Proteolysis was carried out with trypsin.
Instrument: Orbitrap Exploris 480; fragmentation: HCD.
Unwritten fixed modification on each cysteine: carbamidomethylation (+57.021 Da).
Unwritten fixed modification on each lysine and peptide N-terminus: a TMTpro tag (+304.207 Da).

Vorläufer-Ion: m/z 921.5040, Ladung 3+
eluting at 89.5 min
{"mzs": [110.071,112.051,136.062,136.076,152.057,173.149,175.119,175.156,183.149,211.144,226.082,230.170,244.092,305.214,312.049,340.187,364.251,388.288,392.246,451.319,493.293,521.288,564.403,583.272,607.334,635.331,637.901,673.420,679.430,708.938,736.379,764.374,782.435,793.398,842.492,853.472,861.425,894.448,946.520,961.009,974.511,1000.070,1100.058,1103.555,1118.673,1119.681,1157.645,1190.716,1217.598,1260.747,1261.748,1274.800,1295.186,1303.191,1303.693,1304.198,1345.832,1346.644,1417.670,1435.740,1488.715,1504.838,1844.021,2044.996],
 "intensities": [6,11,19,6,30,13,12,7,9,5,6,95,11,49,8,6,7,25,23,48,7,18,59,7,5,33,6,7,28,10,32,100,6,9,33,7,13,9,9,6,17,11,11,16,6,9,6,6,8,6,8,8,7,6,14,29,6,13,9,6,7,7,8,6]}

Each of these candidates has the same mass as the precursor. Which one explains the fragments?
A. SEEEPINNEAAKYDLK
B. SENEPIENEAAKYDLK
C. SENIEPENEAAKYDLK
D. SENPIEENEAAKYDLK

B

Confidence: 99%
Identified fragments: Imm-Y = 136.08 | internal-PI-CO = 183.15 | internal-PI = 211.14 | internal-EN-H2O = 226.08 | internal-EN = 244.09 | intact tag = 305.21 | internal-EPI = 340.19 | a1 = 364.25 | b1 = 392.25 | y1 = 451.32 | a2 = 493.29 | b2 = 521.29 | y2 = 564.40 | internal-PIENE = 583.27 | a3 = 607.33 | b3 = 635.33 | y5²⁺ = 637.90 | y6²⁺ = 673.42 | y3 = 679.43 | y7²⁺ = 708.94 | a4 = 736.38 | b4 = 764.37 | internal-AKYD = 782.44 | y4 = 842.49 | b5 = 861.43 | a6 = 946.52 | b12²⁺ = 961.01 | b6 = 974.51 | y12²⁺ = 1000.07 | b14²⁺ = 1100.06 | b7 = 1103.56 | b8 = 1217.60 | y5 = 1274.80 | y6 = 1345.83 | b9 = 1346.64 | b10 = 1417.67 | b11 = 1488.72